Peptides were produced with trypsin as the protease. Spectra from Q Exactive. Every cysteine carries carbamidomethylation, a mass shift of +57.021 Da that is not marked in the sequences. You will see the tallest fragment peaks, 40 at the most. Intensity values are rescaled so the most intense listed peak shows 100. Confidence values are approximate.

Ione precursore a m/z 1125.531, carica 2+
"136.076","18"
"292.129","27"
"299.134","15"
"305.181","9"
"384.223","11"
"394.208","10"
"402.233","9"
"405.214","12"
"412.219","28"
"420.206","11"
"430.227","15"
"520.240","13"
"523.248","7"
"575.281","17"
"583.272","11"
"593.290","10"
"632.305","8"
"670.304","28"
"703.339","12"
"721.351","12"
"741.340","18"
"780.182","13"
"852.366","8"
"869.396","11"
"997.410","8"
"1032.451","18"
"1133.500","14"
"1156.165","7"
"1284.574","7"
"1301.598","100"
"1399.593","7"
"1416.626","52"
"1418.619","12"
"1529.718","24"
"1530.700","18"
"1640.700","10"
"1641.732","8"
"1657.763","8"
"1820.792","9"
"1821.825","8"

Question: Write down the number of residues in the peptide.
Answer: Peptide length = 21 residues.

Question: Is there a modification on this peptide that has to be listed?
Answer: No, none.

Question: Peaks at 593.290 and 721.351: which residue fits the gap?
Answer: Subtraction gives 128.061, which matches the residue mass of glutamine (Q) (128.059).

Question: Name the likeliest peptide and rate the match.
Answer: AGTSLYQIDPATYQASYDSAK
Confidence: 99%

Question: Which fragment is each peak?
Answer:
305.181 y3
420.206 y4
583.272 y5
670.304 y6
741.340 y7
869.396 y8
1032.451 y9
1133.500 y10
1301.598 y12
1416.626 y13
1529.718 y14
1657.763 y15
430.227 b5
593.290 b6
721.351 b7
852.366 y8-NH3
1284.574 y12-NH3
1399.593 y13-NH3
299.134 b4-H2O
412.219 b5-H2O
575.281 b6-H2O
703.339 b7-H2O
402.233 a5
292.129 int(YQ)
405.214 int(LYQ)
520.240 int(YQID)
632.305 int(PATYQA)
136.076 imm(Y)

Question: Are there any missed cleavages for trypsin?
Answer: Zero.

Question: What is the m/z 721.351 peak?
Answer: The peak at m/z 721.351 is the ion b7, which here means the first 7 residues (AGTSLYQ), charge 1+.

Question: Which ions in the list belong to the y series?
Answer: y3, y4, y5, y6, y7, y8, y9, y10, y12, y13, y14 and y15.

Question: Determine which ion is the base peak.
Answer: Peak m/z 1301.598 -> y12: the last 12 residues (PATYQASYDSAK), charge 1+.